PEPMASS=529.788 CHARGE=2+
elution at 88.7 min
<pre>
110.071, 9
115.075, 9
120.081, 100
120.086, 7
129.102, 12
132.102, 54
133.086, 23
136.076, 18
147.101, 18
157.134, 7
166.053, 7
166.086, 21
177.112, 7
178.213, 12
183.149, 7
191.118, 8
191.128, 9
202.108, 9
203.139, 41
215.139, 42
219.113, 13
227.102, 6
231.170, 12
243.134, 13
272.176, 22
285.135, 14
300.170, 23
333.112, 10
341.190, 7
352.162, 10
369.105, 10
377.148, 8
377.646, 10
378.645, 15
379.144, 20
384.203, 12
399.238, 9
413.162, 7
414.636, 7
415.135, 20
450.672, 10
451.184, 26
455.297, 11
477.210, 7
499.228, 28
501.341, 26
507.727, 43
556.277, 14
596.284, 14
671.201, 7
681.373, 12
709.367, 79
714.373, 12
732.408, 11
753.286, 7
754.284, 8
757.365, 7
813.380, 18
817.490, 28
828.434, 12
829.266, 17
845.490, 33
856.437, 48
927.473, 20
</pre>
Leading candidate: FHVDPLFAL (secure)
Modified residues: none
Formula: C53H75N11O12
Calculated mass: 1057.5597 Da
Cleavages seen: 7 of 8
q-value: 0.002
From protein: UDP-galactose translocator (SLC35A2, P78381)
Species: Homo sapiens
Observed mass: 1057.561 Da
Fragment matches: 132.102: y1; 203.139: y2; 285.135: b2; 384.203: b3; 499.228: b4; 596.284: b5; 709.367: b6; 856.437: b7; 927.473: b8; 681.373: a6; 828.434: a7; 352.162: int HVD; 110.071: imm(H); 120.081: imm(F)

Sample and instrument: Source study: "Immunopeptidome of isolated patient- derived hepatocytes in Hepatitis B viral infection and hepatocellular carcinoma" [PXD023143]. Derived from Homo sapiens. Digestion enzyme: none used. For these measurements the instrument was Orbitrap Fusion Lumos and fragmentation was done by HCD.